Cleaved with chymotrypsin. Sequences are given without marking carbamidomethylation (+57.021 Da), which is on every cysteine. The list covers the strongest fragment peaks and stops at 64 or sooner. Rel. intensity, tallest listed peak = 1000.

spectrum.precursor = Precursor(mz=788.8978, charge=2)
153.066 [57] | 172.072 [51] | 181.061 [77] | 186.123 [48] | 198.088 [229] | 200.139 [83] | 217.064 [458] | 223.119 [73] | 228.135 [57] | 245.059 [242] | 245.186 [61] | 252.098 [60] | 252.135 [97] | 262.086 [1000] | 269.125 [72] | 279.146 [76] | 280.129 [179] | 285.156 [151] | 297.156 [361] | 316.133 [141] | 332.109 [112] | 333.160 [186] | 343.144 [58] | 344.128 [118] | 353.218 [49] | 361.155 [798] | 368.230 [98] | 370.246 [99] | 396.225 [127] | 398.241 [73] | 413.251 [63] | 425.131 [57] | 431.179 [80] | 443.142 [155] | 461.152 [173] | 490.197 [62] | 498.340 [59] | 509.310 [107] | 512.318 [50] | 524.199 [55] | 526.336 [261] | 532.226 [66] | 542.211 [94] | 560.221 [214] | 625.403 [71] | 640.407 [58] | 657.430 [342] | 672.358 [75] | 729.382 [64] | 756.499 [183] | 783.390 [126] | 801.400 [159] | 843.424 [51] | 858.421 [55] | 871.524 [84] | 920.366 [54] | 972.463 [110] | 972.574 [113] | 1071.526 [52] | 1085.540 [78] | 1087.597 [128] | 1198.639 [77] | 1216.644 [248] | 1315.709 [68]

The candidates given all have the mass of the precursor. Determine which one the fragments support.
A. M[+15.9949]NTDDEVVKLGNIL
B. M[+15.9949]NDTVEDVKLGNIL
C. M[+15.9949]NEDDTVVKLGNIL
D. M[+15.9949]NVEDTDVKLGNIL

Choice D, M[+15.9949]NVEDTDVKLGNIL. Series b and y, matched ions: 6 for A, 7 for B, 6 for C and 12 for D.

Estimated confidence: near certain, 99%
Identified fragments: 172.072 int. GN, 198.088 b2-CH4SO, 200.139 int. NI-CO, 228.135 int. NI, 245.059 b2-NH3, 245.186 y2, 262.086 b2, 285.156 int. LGN, 297.156 b3-CH4SO, 332.109 int. DTD, 333.160 a3, 343.144 b3-H2O, 344.128 b3-NH3, 361.155 b3, 398.241 y4-H2O, 413.251 int. KLGN, 431.179 int. DTDV, 461.152 int. EDTD, 490.197 b4, 640.407 y6-NH3, 657.430 y6, 756.499 y7, 871.524 y8, 920.366 b8, 972.574 y9, 1087.597 y10, 1198.639 y11-H2O, 1216.644 y11, 1315.709 y12